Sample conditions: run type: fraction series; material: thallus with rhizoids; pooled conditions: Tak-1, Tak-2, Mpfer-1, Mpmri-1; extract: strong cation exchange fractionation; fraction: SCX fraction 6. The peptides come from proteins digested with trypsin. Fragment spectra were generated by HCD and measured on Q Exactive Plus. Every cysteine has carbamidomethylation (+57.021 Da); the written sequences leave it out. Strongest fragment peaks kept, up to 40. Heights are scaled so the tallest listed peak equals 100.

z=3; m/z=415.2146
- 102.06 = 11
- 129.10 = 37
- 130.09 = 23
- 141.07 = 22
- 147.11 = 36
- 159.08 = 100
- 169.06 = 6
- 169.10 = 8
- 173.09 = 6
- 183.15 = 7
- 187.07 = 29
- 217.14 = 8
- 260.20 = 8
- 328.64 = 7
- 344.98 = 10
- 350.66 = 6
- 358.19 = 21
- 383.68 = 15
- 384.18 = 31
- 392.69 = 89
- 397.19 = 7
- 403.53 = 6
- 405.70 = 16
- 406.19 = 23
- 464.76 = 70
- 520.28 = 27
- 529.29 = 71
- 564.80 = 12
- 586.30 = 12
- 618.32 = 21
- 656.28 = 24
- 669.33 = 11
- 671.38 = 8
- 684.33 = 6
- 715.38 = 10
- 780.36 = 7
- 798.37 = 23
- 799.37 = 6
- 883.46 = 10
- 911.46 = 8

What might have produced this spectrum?
DAETRPEANIK
Conf.: 99%

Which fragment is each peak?
a2 (159.08), y9++ (529.29), y8++ (464.76), y1-H2O (129.10), y1 (147.11), b2 (187.07), y9-H2O++ (520.28), y1-NH3 (130.09), y10++ (564.80), imm. E (102.06), y2 (260.20), b2-H2O (169.06)

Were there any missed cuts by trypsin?
No.

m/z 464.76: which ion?
m/z 464.76 is identified as y8++, representing the last 8 residues (TRPEANIK), charge 2+.